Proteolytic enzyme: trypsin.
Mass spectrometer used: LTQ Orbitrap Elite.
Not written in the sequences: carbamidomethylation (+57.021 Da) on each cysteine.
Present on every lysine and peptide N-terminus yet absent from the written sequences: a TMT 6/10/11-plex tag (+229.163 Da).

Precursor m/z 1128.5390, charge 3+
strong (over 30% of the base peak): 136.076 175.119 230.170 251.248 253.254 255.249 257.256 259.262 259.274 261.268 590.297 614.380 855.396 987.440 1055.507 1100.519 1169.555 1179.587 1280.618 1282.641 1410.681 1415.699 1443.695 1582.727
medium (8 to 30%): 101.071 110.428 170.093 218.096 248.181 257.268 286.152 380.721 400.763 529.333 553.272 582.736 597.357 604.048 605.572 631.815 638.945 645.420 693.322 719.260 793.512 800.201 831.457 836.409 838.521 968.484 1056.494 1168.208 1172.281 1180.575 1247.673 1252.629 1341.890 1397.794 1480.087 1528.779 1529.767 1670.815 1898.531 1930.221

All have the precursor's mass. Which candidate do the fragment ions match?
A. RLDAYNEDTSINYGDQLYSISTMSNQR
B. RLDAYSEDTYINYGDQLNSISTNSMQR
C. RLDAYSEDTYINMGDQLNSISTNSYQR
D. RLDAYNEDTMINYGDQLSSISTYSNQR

Candidate C. For the b and y ions, the match counts are 2 for A, 7 for B, 16 for C and 5 for D.

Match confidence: 99%
Peak identities: immonium Y (136.076); y(7) (855.396); b(8) (1179.587); b(9) (1280.618); y(10) (1169.555); a(10) (1415.699); b(3) (614.380); y(9) (1055.507); b(10) (1443.695); cleaved tag (230.170); y(12) (1410.681); y(1) (175.119); y(11) (1282.641); b(15)(2+) (987.440); y(14) (1582.727); b(8)(2+) (590.297); a(9) (1252.629); b(3)-NH3 (597.357); b(12) (1670.815); immonium Q (101.071); b(9)-H2O(2+) (631.815); y(2)-NH3 (286.152); y(8) (968.484); y(4) (553.272); b(5)-NH3 (831.457)